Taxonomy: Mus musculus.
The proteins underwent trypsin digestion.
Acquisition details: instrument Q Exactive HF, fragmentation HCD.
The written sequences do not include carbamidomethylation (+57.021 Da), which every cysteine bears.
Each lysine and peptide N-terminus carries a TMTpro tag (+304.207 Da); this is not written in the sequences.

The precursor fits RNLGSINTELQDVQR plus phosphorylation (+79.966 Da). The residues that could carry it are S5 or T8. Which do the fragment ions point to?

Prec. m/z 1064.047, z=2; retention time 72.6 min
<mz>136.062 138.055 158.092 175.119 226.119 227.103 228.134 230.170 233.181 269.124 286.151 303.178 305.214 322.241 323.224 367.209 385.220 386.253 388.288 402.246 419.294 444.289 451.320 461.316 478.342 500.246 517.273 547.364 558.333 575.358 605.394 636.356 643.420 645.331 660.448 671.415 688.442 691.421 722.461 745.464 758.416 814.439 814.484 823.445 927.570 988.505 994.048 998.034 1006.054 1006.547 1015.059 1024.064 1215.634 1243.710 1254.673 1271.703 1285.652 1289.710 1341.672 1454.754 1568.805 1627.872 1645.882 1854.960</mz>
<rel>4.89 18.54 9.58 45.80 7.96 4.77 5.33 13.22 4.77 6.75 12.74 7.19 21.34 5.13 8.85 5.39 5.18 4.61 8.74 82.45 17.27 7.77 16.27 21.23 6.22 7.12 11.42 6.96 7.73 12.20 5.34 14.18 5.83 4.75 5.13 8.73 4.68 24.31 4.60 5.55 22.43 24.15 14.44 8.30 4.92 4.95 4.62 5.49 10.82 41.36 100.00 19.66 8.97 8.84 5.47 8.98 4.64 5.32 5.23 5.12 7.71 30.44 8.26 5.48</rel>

The modification is located at S5, i.e. RNLGS(ph)INTELQDVQR. y8 at 988.505 and y10 at 1215.634 can be explained by S5 but not by T8.

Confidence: 0.99
What each peak is: 158.092 y1-NH3, 175.119 y1, 228.134 internal NL, 286.151 y2-NH3, 303.178 y2, 305.214 whole tag, 385.220 y3-NH3, 402.246 y3, 461.316 b1, 500.246 y4-NH3, 517.273 y4, 547.364 a2, 558.333 b2-NH3, 575.358 b2, 636.356 b9-H3PO4^2+, 645.331 y5, 660.448 a3, 671.415 b3-NH3, 688.442 b3, 745.464 b4, 758.416 y6, 814.439 b12-H3PO4^2+, 814.484 b5-H3PO4, 927.570 b6-H3PO4, 988.505 y8, 1015.059 precursor-H3PO4^2+, 1215.634 y10, 1271.703 b9-H3PO4, 1341.672 y12-H3PO4, 1454.754 y13-H3PO4, 1568.805 y14-H3PO4, 1627.872 b12-H3PO4